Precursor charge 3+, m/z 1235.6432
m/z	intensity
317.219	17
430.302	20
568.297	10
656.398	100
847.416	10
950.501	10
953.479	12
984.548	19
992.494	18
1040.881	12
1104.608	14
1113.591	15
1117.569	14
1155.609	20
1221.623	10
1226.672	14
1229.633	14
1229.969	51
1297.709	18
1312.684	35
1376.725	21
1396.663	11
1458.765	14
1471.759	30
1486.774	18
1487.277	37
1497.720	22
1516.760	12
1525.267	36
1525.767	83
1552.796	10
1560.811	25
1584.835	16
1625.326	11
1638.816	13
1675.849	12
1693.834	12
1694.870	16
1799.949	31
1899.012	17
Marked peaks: y(6) (656.40), b(28)(2+) M+1 (1525.77), precursor-17(3+) (1229.97), y(28)(2+) M+1 (1487.28), b(28)(2+) (1525.27), y(25)(2+) (1312.68), y(17) (1799.95), y(13) (1471.76), b(13) (1497.72), y(26)(2+) (1376.73), y(4) (430.30), y(9) (984.55), y(28)(2+) (1486.77), y(12) (1297.71), y(3) (317.22), y(18) (1899.01), y(14) (1584.84), b(31)(2+) (1694.87), y(10) (1113.59), y(11) (1226.67), b(21)(2+) (1117.57), precursor-18(3+) (1229.63), b(27)-18(2+) (1458.77), y(21)(2+) (1104.61), b(28)-17(2+) (1516.76), b(15) (1693.83), b(12) (1396.66), b(5)-18 (568.30), b(15)(2+) (847.42)
Ranked matches:
#1 ELLTEFGYKGEETPVIVGSALC[+71.0371]ALEGRDPELGLK (prob. 90%)
Modifications: propionamide on C22; Calculated mass: 3703.9019 Da; Error: +1.6 ppm; Cleavages seen: 17 of 33; Precursor neutral mass: 3703.908 Da

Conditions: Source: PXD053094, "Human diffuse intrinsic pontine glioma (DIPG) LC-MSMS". Sample organism: Homo sapiens. The study examines how H3.3K27M oncohistones drive CREB5/ID1 expression to sustain stem-like states in diffuse intrinsic pontine glioma cells, and how CREB5 cooperates with BRG1. Flag-tag immunoprecipitation coupled with mass spectrometry was used to identify interaction partners of a Flag-tagged bait, compared with an empty-vector control. Sample conditions: material: anti-Flag immunoprecipitate from whole-cell lysate; extract: Flag affinity pull-down, SDS-PAGE gel bands. Proteins were cut into peptides with trypsin. Fragmentation was carried out by HCD, with Q Exactive HF as the instrument.